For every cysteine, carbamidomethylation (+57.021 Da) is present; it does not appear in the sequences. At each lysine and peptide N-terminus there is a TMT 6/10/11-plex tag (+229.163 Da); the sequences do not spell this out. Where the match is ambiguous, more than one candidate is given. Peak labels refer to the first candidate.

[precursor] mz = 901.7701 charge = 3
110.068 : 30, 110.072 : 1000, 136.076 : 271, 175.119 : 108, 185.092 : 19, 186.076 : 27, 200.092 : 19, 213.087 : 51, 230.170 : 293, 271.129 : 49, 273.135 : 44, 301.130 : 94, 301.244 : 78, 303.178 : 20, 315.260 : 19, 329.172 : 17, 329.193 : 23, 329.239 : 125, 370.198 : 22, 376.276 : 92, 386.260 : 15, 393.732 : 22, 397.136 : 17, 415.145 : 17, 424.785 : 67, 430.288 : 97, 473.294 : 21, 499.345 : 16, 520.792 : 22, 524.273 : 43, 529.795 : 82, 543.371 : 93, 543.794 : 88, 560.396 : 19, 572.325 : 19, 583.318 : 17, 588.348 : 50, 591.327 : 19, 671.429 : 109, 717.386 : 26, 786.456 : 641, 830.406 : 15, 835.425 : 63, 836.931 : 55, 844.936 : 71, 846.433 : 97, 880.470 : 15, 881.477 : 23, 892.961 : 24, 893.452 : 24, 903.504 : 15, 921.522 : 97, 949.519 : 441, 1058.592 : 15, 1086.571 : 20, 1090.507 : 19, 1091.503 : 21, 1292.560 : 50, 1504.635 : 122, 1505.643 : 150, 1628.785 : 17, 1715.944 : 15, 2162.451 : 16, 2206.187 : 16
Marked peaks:
  110.072 imm(H)
  786.456 b5
  949.519 b6
  230.170 cleaved tag
  136.076 imm(Y)
  1505.643 y13 iso1
  329.239 b1
  1504.635 y13
  671.429 b4
  175.119 y1
  430.288 b2
  921.522 a6
  846.433 y7
  301.130 int YH
  543.371 b3
  543.794 b7 2+
  301.244 a1
  213.087 int PD
  588.348 y5
  1292.560 y11
  273.135 int YH-CO
  717.386 y6
  1091.503 y9 iso1
  303.178 y2
  1086.571 b7
  185.092 int PD-CO
  591.327 b8-H2O 2+
  1090.507 y9
  415.145 int PDSD
Top candidate: VTLQDYHLPDSDEDEETAIQR 0.99
Mods: only the fixed ones
Monoisotopic mass: 2702.2874 Da
Precursor error: +0.4 ppm
Bonds covered: 15 of 20
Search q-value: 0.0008
Source protein: Abscission/NoCut checkpoint regulator (Zfyve19, Q9DAZ9)
Order not shown by the fragments: P9-D10, S11-D12, E13-D14, T17-I19

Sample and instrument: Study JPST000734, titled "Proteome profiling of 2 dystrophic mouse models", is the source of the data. The sample was obtained from Mus musculus. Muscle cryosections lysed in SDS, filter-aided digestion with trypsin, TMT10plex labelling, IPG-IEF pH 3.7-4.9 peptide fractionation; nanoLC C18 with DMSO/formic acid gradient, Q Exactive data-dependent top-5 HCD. The sample: strain: C57BL/6 background; material: tibialis anterior muscle; health: mixed: healthy and Duchenne muscular dystrophy models; time: 80 weeks of age; multiplexed genotypes: wild type, mdx, mdx52 (3 mice each); fraction: IEF fraction 10. The enzyme used for digestion was trypsin. Data were collected with HCD fragmentation on Q Exactive.